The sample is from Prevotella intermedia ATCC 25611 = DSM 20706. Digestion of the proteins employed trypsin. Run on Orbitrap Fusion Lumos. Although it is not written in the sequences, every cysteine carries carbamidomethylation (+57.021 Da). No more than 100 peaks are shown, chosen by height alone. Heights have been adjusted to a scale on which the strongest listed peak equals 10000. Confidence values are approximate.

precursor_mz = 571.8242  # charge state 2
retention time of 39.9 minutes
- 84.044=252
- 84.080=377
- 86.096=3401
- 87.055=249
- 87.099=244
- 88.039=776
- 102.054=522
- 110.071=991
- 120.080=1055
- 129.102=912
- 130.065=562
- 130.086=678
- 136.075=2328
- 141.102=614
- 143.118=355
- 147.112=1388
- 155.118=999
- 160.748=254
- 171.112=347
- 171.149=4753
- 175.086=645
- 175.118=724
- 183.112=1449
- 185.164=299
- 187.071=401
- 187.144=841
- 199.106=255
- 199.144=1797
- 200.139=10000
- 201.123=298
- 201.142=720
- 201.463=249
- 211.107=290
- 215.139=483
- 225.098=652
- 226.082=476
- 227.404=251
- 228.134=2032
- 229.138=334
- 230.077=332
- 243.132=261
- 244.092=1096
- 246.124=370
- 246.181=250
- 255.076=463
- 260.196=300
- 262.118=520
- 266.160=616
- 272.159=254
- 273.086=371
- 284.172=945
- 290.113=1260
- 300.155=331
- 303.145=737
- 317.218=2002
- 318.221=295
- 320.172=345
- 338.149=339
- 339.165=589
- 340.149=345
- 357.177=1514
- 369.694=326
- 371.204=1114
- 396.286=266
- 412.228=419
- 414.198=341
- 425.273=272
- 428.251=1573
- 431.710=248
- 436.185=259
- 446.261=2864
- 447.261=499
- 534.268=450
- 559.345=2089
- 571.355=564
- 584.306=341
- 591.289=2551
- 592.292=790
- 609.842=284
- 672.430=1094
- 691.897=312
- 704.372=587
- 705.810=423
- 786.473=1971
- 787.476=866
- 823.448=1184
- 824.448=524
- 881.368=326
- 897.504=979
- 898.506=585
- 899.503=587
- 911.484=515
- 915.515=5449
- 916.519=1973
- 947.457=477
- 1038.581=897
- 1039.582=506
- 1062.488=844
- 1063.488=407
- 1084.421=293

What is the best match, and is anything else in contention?
NIENLIEGIK
Certainty: firm

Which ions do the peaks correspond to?
a2+ (200.139); y8+ (915.515); imm L/I (86.096); y4+ (446.261); y5+ (559.345); b2+ (228.134); y3+ (317.218); y8+ M+1 (916.519); y7+ (786.473); y4-H2O+ (428.251); b3+ (357.177); y1+ (147.112); internal EN (244.092); y6+ (672.430); y8-H2O+ (897.504); y1-H2O+ (129.102); y7+ M+1 (787.476); a2+ M+1 (201.142); y1-NH3+ (130.086); b3-H2O+ (339.165); y8-H2O+ M+2 (899.503); y8-H2O+ M+1 (898.506); imm E (102.054); y4+ M+1 (447.261); internal IE-CO (215.139); internal EN-H2O (226.082); internal EG (187.071); imm K-NH3 (84.080); internal GI-CO (143.118); internal GI (171.112); b3-NH3+ (340.149); b5+ (584.306); b2+ M+1 (229.138); internal IEG (300.155); y2+ (260.196); y3+ M+1 (318.221); b2-NH3+ (211.107); internal IE (243.132); imm E-H2O (84.044); a1+ (87.055); imm L/I M+1 (87.099)

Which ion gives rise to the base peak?
The peak at m/z 200.139 is the ion a2+, which here means the first 2 residues (NI), charge 1+, minus CO.

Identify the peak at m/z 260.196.
You are looking at y2+ at m/z 260.196, which corresponds to the last 2 residues (IK), charge 1+.

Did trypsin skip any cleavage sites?
It has none.